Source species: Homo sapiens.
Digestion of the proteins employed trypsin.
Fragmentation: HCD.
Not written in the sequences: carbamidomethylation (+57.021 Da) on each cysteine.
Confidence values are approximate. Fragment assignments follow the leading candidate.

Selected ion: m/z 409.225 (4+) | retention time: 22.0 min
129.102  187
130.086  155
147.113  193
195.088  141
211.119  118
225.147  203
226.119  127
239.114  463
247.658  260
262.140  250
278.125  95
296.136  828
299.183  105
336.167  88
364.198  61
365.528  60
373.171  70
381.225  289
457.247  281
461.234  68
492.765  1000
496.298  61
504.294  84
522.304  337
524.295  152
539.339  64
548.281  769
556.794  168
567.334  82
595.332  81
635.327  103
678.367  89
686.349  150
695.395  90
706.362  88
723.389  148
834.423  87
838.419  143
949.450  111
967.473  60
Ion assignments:
147.113: y(1) +K
262.140: y(2) +D
461.234: y(4) +AQ
686.349: y(6) +PQ
457.247: y(8)++ +AR
492.765: y(9)++ +A
556.794: y(10)++ +Q
239.114: b(2) +TH
296.136: b(3) +G
522.304: b(5) +LL
129.102: y(1)-H2O
130.086: y(1)-NH3
373.171: y(3)-NH3
548.281: y(10)-NH3++
278.125: b(3)-H2O
504.294: b(5)-H2O
678.367: b(13)-NH3++
211.119: a(2)
195.088: internal HG
226.119: internal PQ
299.183: internal AAR
Best hit: THGLLQAARPQAQDK - almost certain
Theoretical neutral mass: 1632.8696 Da
Matched intensity: 72%
Bond coverage: 9 of 14